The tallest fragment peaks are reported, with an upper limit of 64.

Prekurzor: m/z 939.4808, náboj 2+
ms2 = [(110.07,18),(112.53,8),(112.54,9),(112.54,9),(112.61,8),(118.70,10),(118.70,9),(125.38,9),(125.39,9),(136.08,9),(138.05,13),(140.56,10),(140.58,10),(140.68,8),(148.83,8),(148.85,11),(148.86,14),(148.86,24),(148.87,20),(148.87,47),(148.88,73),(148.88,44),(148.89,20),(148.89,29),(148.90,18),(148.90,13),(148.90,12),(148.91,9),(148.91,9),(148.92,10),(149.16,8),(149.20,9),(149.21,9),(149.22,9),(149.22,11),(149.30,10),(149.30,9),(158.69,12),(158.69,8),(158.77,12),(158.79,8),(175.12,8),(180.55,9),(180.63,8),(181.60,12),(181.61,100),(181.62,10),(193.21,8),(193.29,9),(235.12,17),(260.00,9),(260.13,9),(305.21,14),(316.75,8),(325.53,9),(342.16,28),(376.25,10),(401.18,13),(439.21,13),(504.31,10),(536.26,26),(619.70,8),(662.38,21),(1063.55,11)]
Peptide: (tmtpro)-AQGTPAYSYVPPHW
Probability correct: 90%
Could also be: n/a
PTMs: a TMTpro tag on the N-terminus
Formula: C83[13C]7H125N19[15N]2O23
Theoretical neutral mass: 1876.9433 Da
Precursor error: +2.0 ppm
Bond coverage: 6 of 13
Protein: Protein FAM168A (FAM168A, Q92567)
Species: Homo sapiens
Neutral mass: 1876.947 Da
Order not fixed by the main ion series: G3-T4, P5-V10, H13-W14
Peak assignments: 342.16 = y2 | 439.21 = y3 | 536.26 = y4 | 376.25 = b1 | 504.31 = b2 | 662.38 = b4 | 1063.55 = b8-17 | 110.07 = imm(H) | 136.08 = imm(Y) | 305.21 = cleaved tag

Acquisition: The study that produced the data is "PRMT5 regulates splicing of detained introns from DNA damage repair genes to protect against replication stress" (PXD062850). Sample organism: Homo sapiens. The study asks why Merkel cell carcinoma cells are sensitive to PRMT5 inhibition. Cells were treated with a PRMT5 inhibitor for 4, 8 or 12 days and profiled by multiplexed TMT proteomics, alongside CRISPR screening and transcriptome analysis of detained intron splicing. The sample: material: Merkel cell carcinoma cells. Proteins were proteolysed with trypsin. Fragment spectra were generated by HCD and measured on Orbitrap Eclipse.